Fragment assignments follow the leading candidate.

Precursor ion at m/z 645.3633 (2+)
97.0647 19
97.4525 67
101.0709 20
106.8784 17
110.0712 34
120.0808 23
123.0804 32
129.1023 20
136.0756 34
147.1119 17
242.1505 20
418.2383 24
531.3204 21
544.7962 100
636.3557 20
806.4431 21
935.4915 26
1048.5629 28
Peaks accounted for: 1048.5629 = y9; 935.4915 = y8; 418.2383 = y4; 120.0808 = imm F; 531.3204 = y5; 806.4431 = y7; 636.3557 = precursor-H2O²⁺; 101.0709 = a1; 242.1505 = b2
ID: QLLEQFITAAR, probability 99%
PTMs: none; Theoretical neutral mass: 1288.7139 Da; From protein: [phosphatase 2A protein]-leucine-carboxy methyltransferase (CHLRE_04g229350v5, A0A2K3DUV7); Protein positions: 64-74; Protein's organism: Chlamydomonas reinhardtii; Stretches of unproven order: Q1-L2, Q5-F6, T8-R11

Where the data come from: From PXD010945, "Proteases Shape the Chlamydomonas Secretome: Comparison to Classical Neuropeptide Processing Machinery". Sample species: Chlamydomonas reinhardtii. Sample conditions: material: soluble secretome of mating gametes; extract: SDS-PAGE gel slice, tryptic digest. Proteins were cut into peptides with trypsin. The instrument in this experiment was Orbitrap Fusion.